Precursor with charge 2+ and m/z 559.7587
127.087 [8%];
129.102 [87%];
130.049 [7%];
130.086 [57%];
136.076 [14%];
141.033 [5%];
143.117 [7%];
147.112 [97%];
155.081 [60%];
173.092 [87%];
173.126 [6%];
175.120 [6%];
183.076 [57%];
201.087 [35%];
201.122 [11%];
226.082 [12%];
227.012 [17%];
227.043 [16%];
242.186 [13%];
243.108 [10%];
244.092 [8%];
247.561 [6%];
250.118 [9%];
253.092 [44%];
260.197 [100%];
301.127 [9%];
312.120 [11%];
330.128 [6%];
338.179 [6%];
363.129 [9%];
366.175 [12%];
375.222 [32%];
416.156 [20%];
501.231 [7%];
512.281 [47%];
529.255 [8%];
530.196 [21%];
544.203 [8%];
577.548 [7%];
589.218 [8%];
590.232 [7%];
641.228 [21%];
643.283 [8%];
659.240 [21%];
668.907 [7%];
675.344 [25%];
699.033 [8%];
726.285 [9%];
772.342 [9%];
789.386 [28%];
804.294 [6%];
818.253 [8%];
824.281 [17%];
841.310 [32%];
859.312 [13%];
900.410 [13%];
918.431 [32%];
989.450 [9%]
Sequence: EAENYHDIK
P(correct): 99%
Mods: none
Molecular formula: C48H71N13O18
Mass error: -1.0 ppm
Bonds covered: 7 of 8
Species: Homo sapiens
Assigned peaks: [(129.10, "y1-H2O"), (130.09, "y1-NH3"), (136.08, "immonium Y"), (147.11, "y1"), (173.09, "a2"), (183.08, "b2-H2O"), (201.09, "b2"), (226.08, "int. EN-H2O"), (242.19, "y2-H2O"), (244.09, "int. EN"), (253.09, "int. HD"), (260.20, "y2"), (301.13, "int. YH"), (312.12, "b3-H2O"), (330.13, "b3"), (338.18, "y5++"), (366.18, "int. HDI"), (375.22, "y3"), (416.16, "int. YHD"), (512.28, "y4"), (530.20, "int. NYHD"), (589.22, "b5-H2O"), (675.34, "y5"), (726.29, "b6-H2O"), (789.39, "y6"), (841.31, "b7-H2O"), (859.31, "b7"), (900.41, "y7-H2O"), (918.43, "y7")]

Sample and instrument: Organism: Homo sapiens. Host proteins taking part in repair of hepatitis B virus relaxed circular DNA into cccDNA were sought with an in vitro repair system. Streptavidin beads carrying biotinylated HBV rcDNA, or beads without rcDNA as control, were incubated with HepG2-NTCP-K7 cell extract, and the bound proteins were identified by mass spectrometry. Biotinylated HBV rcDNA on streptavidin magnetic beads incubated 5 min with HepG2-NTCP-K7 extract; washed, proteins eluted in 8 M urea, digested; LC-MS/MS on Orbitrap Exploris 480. The protease used was trypsin. The peptide ions were fragmented by HCD; the mass spectrometer was Orbitrap Exploris 480.